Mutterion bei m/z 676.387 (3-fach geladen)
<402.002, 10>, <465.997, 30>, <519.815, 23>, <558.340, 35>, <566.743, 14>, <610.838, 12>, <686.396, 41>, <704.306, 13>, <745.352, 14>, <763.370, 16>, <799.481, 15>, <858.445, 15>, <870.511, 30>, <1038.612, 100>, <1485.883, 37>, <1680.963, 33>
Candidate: TSIM(ox)SAVGLLPAALQGINVR [90%]
Elemental formula: C88H155N25O27S
Share of listed intensity explained: 66%
Backbone bonds with an ion: 6 of 19
Neutral mass: 2026.139 Da
Order taken from the database: T1-G8, P11-A12, G16-R20
Peak labels:
<402.002, 10> [n/a], <465.997, 30> [n/a], <519.815, 23> [y10^2], <558.340, 35> [y5], <566.743, 14> [n/a], <610.838, 12> [n/a], <686.396, 41> [y6], <704.306, 13> [n/a], <745.352, 14> [b8-H2O], <763.370, 16> [b8], <799.481, 15> [y7], <858.445, 15> [b9-H2O], <870.511, 30> [y8], <1038.612, 100> [y10], <1485.883, 37> [n/a], <1680.963, 33> [n/a]

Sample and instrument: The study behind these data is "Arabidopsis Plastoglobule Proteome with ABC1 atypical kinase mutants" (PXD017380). Sample source (organism): Arabidopsis thaliana. Sample details: strain: Col-0; time: 2.5 weeks growth; medium: soil, 16 hour photoperiod. Proteins were subjected to digestion with trypsin. Run on Q Exactive.